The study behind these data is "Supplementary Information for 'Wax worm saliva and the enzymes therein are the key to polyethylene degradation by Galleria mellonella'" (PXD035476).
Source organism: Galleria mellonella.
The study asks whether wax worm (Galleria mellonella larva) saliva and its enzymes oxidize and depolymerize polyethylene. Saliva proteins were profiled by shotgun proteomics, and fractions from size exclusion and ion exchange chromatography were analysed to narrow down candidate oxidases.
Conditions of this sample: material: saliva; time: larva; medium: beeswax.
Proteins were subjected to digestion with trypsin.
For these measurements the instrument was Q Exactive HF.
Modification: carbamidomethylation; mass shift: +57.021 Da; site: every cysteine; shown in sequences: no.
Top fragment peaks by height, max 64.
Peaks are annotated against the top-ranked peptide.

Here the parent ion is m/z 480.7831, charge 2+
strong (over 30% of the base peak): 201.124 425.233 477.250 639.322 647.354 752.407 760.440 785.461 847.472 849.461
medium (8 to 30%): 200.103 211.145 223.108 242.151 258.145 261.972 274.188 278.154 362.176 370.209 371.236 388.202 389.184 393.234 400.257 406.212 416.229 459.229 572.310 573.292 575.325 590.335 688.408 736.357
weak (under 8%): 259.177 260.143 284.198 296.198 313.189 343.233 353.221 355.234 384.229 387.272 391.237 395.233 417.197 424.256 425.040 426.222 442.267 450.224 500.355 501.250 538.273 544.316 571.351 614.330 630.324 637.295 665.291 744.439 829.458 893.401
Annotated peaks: 278.15 [y2] | 406.21 [y3] | 477.25 [y4] | 590.34 [y5] | 647.35 [y6] | 760.44 [y7] | 847.47 [y8] | 201.12 [b2] | 260.14 [y2-18] | 388.20 [y3-18] | 389.18 [y3-17] | 630.32 [y6-17] | 829.46 [y8-18] | 296.20 [b3-18] | 353.22 [b4-18] | 200.10 [AQ internal] | 242.15 [GLA internal] | 258.15 [SLG internal] | 284.20 [LGL internal] | 313.19 [LAQ internal] | 355.23 [LGLA internal] | 370.21 [GLAQ internal]
Top hit: ISLGLAQMK (99%)
Theoretical neutral mass: 959.5474 Da | Matched intensity: 49% | Bond coverage: 7 of 8 | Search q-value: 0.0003 | From protein: Carboxylic ester hydrolase (LOC113510374, A0ABM3MJ07) | Observed mass: 959.552 Da